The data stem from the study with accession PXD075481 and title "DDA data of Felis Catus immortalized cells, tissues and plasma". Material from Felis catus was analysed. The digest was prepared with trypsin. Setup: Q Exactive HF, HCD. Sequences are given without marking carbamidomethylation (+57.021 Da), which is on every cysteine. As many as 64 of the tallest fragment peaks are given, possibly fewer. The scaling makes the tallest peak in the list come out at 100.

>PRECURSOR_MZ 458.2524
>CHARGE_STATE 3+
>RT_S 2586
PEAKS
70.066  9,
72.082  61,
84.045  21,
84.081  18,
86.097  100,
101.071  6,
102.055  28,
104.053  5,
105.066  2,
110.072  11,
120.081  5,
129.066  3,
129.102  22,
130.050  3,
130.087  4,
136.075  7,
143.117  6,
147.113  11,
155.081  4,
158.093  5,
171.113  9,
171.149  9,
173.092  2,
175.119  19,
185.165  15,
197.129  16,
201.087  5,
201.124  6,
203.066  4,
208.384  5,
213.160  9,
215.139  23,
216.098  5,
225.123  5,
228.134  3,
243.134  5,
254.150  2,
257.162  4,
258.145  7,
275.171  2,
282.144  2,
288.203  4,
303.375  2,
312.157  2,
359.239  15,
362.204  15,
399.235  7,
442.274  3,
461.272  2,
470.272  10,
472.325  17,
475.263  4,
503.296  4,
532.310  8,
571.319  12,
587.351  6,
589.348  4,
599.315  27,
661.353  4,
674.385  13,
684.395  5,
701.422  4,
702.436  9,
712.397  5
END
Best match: RLEAELEAVSQK, 99%
Mass error: -0.3 ppm | Explained intensity: 57% | Backbone bonds with an ion: 9 of 11 | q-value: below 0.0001 | Species: Felis catus | Observed mass: 1371.735 Da
Ion assignments: 72.08 immonium V, 84.05 immonium E-H2O, 84.08 immonium K-NH3, 86.10 immonium L/I, 101.07 immonium Q, 102.06 immonium E, 129.10 y1-H2O, 130.09 y1-NH3, 147.11 y1, 173.09 y3-NH3 2+, 257.16 y2-H2O, 258.15 y2-NH3, 275.17 y2, 362.20 y3, 399.24 b3, 442.27 a4, 461.27 y4, 470.27 b4, 532.31 y5, 571.32 a5, 599.32 b5, 661.35 y6, 712.40 b6